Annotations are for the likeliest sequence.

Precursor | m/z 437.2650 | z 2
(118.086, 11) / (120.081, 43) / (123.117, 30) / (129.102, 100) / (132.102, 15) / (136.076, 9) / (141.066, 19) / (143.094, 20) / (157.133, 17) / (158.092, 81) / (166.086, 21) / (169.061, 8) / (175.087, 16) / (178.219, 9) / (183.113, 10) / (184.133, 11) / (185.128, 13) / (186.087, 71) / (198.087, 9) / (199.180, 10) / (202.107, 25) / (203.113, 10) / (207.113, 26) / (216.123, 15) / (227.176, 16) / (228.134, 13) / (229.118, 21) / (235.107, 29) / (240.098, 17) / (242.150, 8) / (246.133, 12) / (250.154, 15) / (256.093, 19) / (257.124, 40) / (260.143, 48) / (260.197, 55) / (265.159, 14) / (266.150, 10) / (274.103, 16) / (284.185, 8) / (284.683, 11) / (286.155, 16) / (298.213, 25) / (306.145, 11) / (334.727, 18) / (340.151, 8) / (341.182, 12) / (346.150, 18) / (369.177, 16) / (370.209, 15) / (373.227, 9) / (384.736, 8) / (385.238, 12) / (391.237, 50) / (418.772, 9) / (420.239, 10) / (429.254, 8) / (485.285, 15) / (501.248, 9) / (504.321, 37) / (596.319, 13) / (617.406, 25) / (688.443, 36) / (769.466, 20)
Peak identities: y1 132.10, a2 158.09, b2-NH3 169.06, b2 186.09, b3-NH3 240.10, b3 257.12, y2 260.20, int AII 298.21, b4 370.21, y3-H2O 373.23, y3 391.24, int AIIM 429.25, y4 504.32, b6-H2O 596.32, y5 617.41, y6 688.44
Peptide: NAAIIMKI (99%)
PTMs: none
Chemical formula: C39H72N10O10S
Theoretical neutral mass: 872.5154 Da
Intensity explained: 37%
Bond coverage: 6 of 7
Protein: Glia maturation factor beta (GMFB, P60983)
Residues: 29-36
Observed mass: 872.515 Da

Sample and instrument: The sample was prepared from Homo sapiens. A protease was not used on the sample before the peptides were measured. Acquisition details: instrument Orbitrap Fusion Lumos, fragmentation HCD.